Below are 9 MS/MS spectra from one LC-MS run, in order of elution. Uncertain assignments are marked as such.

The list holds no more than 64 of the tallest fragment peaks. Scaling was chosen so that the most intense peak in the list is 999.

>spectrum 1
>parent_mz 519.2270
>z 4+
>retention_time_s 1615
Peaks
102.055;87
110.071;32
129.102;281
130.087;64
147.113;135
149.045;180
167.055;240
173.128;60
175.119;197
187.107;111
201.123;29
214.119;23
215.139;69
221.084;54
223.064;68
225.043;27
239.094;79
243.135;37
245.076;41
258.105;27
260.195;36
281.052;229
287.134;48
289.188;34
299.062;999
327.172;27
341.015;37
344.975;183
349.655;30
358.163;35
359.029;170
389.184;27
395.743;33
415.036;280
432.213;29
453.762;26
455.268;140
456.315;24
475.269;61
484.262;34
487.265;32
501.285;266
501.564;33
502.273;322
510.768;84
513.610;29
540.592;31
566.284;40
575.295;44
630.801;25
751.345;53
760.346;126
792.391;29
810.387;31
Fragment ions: none made
Candidate: unidentified

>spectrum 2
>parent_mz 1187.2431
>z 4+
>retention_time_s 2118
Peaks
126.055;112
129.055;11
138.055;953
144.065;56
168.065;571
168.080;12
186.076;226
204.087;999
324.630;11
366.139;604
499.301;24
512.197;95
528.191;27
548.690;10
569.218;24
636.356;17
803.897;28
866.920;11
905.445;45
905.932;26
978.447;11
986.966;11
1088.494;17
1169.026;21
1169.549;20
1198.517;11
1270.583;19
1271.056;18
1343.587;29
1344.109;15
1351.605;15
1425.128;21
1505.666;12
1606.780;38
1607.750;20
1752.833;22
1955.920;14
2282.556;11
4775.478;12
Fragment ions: none made
Candidate: no reliable match

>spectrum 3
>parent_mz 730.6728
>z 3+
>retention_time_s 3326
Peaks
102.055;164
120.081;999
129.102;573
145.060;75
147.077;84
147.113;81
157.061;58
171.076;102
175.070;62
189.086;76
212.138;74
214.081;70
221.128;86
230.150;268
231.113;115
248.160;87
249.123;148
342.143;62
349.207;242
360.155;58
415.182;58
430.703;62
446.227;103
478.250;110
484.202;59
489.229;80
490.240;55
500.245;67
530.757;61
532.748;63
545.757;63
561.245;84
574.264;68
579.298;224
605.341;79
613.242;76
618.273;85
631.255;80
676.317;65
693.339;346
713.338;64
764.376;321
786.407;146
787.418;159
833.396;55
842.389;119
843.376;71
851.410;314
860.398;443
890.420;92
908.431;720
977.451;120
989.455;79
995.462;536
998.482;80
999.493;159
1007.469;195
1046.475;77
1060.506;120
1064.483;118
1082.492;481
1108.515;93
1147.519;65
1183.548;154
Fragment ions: none made
Candidate: no reliable match

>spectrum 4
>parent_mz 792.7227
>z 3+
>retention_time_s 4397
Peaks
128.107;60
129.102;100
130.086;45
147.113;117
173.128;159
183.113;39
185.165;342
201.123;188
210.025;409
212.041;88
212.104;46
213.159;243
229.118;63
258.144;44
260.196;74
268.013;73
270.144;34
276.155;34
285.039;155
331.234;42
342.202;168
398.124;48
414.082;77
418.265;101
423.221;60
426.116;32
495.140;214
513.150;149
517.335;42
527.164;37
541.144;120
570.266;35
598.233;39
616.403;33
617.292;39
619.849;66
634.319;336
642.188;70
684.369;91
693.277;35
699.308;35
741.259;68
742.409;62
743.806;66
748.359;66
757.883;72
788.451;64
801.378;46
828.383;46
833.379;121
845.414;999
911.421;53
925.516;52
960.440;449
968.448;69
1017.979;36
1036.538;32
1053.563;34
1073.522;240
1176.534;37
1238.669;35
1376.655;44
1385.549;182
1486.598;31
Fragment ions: none made
Candidate: not identified

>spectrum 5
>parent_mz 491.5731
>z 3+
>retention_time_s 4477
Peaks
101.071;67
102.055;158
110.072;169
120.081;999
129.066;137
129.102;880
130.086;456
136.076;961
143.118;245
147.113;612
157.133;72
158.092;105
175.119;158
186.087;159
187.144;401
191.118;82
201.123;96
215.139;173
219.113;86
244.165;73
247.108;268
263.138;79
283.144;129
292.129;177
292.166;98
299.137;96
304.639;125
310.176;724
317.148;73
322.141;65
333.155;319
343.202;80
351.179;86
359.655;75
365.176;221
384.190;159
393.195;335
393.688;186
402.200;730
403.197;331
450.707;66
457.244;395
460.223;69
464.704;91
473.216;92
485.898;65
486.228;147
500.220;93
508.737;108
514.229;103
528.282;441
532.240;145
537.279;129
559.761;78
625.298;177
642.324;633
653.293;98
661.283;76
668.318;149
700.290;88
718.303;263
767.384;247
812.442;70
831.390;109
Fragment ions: none made
Candidate: not identified

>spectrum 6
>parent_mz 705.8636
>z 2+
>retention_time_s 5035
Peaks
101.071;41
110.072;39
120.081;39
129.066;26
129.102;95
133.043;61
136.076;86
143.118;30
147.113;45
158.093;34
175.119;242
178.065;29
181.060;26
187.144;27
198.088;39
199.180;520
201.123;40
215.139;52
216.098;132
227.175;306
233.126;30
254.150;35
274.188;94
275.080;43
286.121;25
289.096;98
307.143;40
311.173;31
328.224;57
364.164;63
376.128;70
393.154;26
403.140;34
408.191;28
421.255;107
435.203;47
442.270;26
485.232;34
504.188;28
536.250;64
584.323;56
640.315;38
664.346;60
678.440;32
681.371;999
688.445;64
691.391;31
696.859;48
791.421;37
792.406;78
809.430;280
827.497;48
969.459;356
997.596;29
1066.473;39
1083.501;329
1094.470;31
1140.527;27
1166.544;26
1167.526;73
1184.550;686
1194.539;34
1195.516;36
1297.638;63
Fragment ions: y1 = 175.119; y2 = 274.188; y3 = 421.255; y4 = 584.323; y5 = 681.371; y6 = 809.430; y7 = 969.459; y7^2 = 485.232; y8 = 1083.501; y9 = 1184.550; y10 = 1297.638; b2 = 227.175; b3 = 328.224; b4 = 442.270; y1-17 = 158.093; y5-17 = 664.346; y6-17 = 792.406; y8-17 = 1066.473; y9-18 = 1166.544; y9-17 = 1167.526; y10-18^2 = 640.315; a2 = 199.180; p-18^2 = 696.859; int(LT-28) = 187.144; int(TN-18) = 198.088; int(LT) = 215.139; int(TN) = 216.098; int(NC(+57.02)) = 275.080; int(C(+57.02)Q) = 289.096; int(TNC(+57.02)) = 376.128; int(NC(+57.02)Q) = 403.140; int(PYF) = 408.191; int(TNC(+57.02)Q) = 504.188; int(QPYF) = 536.250; imm Q = 101.071; imm F = 120.081; imm C(cam) = 133.043; imm Y = 136.076
Candidate: ILTNC(+57.02)QPYFVR [very strong]
Calculated mass: 1409.7126 Da
Precursor mass error: +0.1 ppm
Bonds covered: 10 of 10
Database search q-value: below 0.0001
From protein: Unconventional myosin-VIIb (Myo7b, Q99MZ6)

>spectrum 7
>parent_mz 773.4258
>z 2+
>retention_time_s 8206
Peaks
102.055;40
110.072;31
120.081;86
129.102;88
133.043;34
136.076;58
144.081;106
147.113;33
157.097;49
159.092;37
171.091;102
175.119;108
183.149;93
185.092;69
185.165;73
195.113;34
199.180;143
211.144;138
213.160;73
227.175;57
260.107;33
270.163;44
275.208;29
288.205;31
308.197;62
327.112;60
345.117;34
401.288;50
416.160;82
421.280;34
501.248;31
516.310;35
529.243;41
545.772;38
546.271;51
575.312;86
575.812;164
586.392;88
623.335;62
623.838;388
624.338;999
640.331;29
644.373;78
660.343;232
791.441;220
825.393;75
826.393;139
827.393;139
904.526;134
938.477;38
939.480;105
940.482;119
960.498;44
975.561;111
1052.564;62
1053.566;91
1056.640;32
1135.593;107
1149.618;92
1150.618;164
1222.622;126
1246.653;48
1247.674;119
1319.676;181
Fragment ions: y1 = 175.119; y2 = 288.205; y3 = 401.288; y4 = 516.310; y5 = 644.373; y6 = 791.441; y7 = 904.526; y8 = 975.561; y9 = 1135.593; y10 = 1222.622; y11 = 1319.676; y11^2 = 660.343; b2 = 227.175; a2 = 199.180; int(PSC(+57.02)A) = 416.160; int(PSC(+57.02)AL) = 529.243; imm F = 120.081; imm C(cam) = 133.043
Candidate: LLPSC(+57.02)ALFQDLLR [very strong]
Calculated mass: 1544.8385 Da
Precursor mass error: -0.9 ppm
Bonds covered: 11 of 12
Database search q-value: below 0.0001
From protein: Polyprenal reductase (Srd5a3, Q9WUP4)

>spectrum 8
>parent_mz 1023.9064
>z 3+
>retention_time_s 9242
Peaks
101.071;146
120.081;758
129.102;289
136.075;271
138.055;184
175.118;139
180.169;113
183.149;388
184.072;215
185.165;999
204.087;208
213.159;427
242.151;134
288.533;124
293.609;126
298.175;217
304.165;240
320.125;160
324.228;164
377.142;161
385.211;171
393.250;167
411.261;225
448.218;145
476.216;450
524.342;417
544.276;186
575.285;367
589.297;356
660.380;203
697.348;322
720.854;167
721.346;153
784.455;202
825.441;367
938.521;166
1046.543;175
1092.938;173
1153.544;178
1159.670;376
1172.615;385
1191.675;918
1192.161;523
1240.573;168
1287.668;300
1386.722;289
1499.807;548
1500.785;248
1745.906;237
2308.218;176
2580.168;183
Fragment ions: y6 = 697.348; y7 = 825.441; y8 = 938.521; y10 = 1172.615; y11 = 1287.668; y12 = 1386.722; y13 = 1499.807; y15 = 1745.906; y21^2 = 1191.675; b2 = 213.159; b4 = 385.211; b6 = 589.297; y1-18 = 129.102; y21-64^2 = 1159.670; a2 = 185.165; int(PIS) = 298.175; int(FGV) = 304.165; int(GDF) = 320.125; int(GDFG) = 377.142; int(PISI) = 411.261; int(PISIL) = 524.342; imm Q = 101.071; imm F = 120.081; imm Y = 136.075
Candidate: VIGDFGVPISILIM(+15.99)VLVDSFIKGTYTQK [strong]
Calculated mass: 3068.6872 Da
Precursor mass error: +3.3 ppm
Bonds covered: 12 of 27
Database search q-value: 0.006
From protein: Band 3 anion transport protein (Slc4a1, P04919)

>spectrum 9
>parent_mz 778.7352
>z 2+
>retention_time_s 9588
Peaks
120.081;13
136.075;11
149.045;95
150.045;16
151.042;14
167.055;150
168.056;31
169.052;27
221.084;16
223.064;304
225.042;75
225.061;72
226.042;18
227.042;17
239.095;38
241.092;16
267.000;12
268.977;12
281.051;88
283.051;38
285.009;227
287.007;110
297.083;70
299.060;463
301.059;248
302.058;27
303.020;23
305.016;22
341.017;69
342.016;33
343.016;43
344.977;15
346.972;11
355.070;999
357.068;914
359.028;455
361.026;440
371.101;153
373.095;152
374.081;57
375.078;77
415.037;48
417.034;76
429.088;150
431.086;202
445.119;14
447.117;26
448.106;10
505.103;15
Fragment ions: none made
Candidate: no peptide assigned

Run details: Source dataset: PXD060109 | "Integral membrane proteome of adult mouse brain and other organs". The biological material was derived from Mus musculus. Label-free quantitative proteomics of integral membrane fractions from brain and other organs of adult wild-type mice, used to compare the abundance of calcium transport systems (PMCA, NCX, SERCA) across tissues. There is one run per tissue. Sample details: genotype: wild type; material: kidney; extract: integral membrane fraction (carbonate-extracted); time: adult. Digestion of the proteins employed trypsin.